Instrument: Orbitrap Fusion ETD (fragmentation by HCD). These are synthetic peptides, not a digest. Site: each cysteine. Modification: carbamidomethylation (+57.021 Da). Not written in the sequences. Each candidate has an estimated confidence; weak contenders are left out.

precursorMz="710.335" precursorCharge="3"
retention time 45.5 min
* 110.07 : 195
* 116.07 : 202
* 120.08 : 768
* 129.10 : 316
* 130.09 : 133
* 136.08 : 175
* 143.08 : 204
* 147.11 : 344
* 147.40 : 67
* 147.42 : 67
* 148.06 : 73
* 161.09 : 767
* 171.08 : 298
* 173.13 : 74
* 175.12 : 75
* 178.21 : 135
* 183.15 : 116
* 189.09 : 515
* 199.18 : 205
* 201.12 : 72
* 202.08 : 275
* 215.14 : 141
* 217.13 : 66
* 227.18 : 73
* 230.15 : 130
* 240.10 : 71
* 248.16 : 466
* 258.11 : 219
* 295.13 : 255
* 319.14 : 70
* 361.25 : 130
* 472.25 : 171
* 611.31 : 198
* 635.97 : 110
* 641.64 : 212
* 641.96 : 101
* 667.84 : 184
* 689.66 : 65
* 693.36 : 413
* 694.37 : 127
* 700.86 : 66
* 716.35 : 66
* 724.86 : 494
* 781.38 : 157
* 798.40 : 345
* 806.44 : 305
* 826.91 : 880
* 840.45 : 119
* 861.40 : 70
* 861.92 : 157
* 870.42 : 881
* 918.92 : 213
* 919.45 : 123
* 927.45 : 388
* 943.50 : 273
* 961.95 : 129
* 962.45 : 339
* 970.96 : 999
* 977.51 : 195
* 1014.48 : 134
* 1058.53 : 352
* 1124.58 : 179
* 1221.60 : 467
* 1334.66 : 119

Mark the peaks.
| m/z | ion |
|---|---|
| 147.11 | y1 +K |
| 248.16 | y2 +T |
| 361.25 | y3 +L |
| 693.36 | y6 +SNM |
| 806.44 | y7 +L |
| 943.50 | y8 +H |
| 472.25 | y8 2+ |
| 1058.53 | y9 +D |
| 1221.60 | y10 +Y |
| 611.31 | y10 2+ |
| 1334.66 | y11 +L |
| 667.84 | y11 2+ |
| 724.86 | y12 2+ +N |
| 798.40 | y13 2+ +F |
| 826.91 | y14 2+ +G |
| 870.42 | y15 2+ +S |
| 927.45 | y16 2+ +N |
| 970.96 | y17 2+ +S |
| 1014.48 | y18 2+ +S |
| 189.09 | b2 +TS |
| 129.10 | y1-H2O |
| 130.09 | y1-NH3 |
| 230.15 | y2-H2O |
| 116.07 | y2-NH3 2+ |
| 716.35 | y12-NH3 2+ |
| 861.92 | y15-NH3 2+ |
| 961.95 | y17-H2O 2+ |
| 962.45 | y17-NH3 2+ |
| 171.08 | b2-H2O |
| 258.11 | b3-H2O |
| 161.09 | a2 |
| 173.13 | internal LS-CO |
| 201.12 | internal LS |
| 202.08 | internal SN |
| 215.14 | internal LT |
| 319.14 | internal GFN |
| 110.07 | imm. H |
| 120.08 | imm. F |
| 136.08 | imm. Y |
| 694.37 | y6 13C |

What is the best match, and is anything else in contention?
TSSNSGFNLYDHLSNMLTK
Certainty: secure
Other contenders: n/a

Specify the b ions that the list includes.
b2.

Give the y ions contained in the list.
y1, y2, y3, y6, y7, y8, y9, y10, y11, y12, y13, y14, y15, y16, y17 and y18.

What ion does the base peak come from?
m/z 970.96 is assigned as y17 2+, that is, the last 17 residues (SNSGFNLYDHLSNMLTK), charge 2+.